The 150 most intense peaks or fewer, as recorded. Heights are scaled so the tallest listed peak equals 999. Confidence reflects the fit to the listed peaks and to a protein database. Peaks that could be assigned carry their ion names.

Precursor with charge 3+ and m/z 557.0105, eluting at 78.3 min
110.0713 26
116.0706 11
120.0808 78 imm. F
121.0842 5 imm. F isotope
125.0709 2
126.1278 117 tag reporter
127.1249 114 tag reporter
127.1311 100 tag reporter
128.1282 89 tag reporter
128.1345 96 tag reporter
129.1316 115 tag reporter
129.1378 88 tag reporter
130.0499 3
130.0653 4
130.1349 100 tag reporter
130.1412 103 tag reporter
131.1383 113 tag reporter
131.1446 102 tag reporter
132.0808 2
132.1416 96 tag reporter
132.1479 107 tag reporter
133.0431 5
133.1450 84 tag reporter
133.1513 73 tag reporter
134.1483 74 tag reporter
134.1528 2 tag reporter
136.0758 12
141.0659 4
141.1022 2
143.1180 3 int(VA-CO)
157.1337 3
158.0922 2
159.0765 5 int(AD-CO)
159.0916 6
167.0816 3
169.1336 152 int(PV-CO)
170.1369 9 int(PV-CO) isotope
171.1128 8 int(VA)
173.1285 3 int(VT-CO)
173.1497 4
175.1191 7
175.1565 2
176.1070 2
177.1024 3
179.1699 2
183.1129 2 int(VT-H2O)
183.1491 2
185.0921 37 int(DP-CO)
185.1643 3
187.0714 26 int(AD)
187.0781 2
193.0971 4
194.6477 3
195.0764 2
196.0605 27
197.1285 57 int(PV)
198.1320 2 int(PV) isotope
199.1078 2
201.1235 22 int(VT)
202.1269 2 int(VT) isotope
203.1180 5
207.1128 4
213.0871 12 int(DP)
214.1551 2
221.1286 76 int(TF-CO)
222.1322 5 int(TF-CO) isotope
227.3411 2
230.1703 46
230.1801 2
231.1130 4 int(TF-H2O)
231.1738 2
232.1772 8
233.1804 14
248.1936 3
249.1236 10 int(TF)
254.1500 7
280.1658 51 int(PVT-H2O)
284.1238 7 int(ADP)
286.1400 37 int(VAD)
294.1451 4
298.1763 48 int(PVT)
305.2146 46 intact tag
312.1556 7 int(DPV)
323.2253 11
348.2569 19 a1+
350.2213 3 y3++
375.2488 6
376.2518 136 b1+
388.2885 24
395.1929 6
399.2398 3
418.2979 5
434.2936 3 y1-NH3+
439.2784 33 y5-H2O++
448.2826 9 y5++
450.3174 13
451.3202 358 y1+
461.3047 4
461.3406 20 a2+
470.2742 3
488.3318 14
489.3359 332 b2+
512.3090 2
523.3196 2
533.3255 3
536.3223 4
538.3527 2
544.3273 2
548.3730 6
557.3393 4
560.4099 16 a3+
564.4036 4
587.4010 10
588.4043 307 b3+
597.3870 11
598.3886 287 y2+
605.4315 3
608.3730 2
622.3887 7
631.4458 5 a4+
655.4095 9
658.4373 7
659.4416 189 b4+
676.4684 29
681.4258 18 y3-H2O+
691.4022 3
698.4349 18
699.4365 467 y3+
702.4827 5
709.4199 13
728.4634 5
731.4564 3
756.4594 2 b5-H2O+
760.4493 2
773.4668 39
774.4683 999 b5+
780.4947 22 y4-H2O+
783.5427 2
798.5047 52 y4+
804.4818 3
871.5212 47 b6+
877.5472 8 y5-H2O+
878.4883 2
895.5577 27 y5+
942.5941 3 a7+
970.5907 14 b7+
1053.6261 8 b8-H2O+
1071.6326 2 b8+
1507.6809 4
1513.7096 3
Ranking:
* [TMTpro]-AIVADPVTFK[TMTpro] - 0.99
Modifications: a TMTpro tag on the N-terminus and a TMTpro tag on K10; Calculated mass: 1668.0107 Da; Explained intensity: 91%; Bond coverage: 9 of 9; Measured neutral mass: 1668.010 Da; Order not fixed by the main ion series: none

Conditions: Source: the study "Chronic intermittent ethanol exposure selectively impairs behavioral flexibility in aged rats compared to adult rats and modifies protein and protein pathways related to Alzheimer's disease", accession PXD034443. Sampled organism(s): Rattus norvegicus. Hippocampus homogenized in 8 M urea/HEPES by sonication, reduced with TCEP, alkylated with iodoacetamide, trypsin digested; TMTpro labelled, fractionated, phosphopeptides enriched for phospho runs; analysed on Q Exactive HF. Proteolytic enzyme: trypsin. Source instrument: Q Exactive HF.